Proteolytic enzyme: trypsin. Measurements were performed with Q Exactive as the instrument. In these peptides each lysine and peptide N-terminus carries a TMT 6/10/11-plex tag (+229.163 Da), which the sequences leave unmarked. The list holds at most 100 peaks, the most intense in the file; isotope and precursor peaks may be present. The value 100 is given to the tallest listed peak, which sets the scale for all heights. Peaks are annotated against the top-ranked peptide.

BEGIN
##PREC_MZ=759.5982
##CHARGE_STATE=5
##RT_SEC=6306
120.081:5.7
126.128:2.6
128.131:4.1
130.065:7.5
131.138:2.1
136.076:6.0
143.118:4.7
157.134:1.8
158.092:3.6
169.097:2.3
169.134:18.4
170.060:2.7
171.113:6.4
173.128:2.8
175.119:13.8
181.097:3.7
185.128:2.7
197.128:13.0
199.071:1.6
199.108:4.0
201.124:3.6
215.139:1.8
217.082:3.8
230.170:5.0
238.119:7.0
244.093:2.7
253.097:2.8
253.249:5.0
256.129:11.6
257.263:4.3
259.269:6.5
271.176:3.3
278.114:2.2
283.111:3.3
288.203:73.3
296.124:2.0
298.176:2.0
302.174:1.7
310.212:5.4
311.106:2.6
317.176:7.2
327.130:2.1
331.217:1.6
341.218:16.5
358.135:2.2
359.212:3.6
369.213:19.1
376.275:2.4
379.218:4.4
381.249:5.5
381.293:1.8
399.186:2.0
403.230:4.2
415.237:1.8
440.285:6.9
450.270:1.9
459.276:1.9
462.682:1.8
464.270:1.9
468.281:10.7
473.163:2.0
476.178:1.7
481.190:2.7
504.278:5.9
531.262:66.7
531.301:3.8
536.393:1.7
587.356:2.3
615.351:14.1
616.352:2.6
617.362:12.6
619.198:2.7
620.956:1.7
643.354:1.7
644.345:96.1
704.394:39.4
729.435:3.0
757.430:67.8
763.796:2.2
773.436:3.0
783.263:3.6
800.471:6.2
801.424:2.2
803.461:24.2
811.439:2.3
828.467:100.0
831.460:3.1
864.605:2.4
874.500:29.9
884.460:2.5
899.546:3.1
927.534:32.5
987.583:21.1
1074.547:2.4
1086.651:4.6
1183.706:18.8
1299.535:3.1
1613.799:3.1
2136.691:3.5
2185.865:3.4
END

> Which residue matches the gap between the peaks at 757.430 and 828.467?
The observed gap, 71.037, agrees with the residue mass of alanine (A), 71.037.

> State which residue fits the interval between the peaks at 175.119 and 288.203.
The step is 113.084; leucine or isoleucine (L/I) has residue mass 113.084 and matches it.

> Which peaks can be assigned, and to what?
120.081  imm F
126.128  reporter
128.131  reporter
131.138  reporter
136.076  imm Y
143.118  int. AV-CO
157.134  int. IA-CO
158.092  y(1)-NH3
169.134  int. VP-CO
171.113  int. AV
173.128  int. SL-CO
175.119  y(1)
181.097  int. PT-H2O
185.128  int. IA
197.128  int. VP
199.071  int. DT-H2O
199.108  int. PT
201.124  int. SL
215.139  int. LT
217.082  int. DT
230.170  whole tag
238.119  int. PTG-H2O
244.093  int. DQ
256.129  int. PTG
271.176  y(2)-NH3
278.114  int. YN
283.111  int. M[Oxidation]Y-CO
288.203  y(2)
298.176  int. VPT
302.174  int. SLT
310.212  int. PVI
311.106  int. M[Oxidation]Y
331.217  a(1)
358.135  int. NDQ
359.212  b(1)
369.213  int. AVPT
381.249  int. IAVP
403.230  y(3)
468.281  int. PTGIV
473.163  int. NDQD
481.190  int. FWM[Oxidation]
504.278  y(4)
531.262  b(3)
615.351  int. PTGIVF
616.352  a(4)
617.362  y(5)
644.345  b(4)
704.394  y(6)
729.435  a(5)
757.430  b(5)
800.471  a(6)
803.461  y(7)
828.467  b(6)
874.500  y(8)
899.546  a(7)
927.534  b(7)
987.583  y(9)
1086.651  y(10)
1183.706  y(11)

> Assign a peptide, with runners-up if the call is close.
EGDIIAVPTGIVFWM[Oxidation]YNDQDTPVIAVSLTDIR (99%)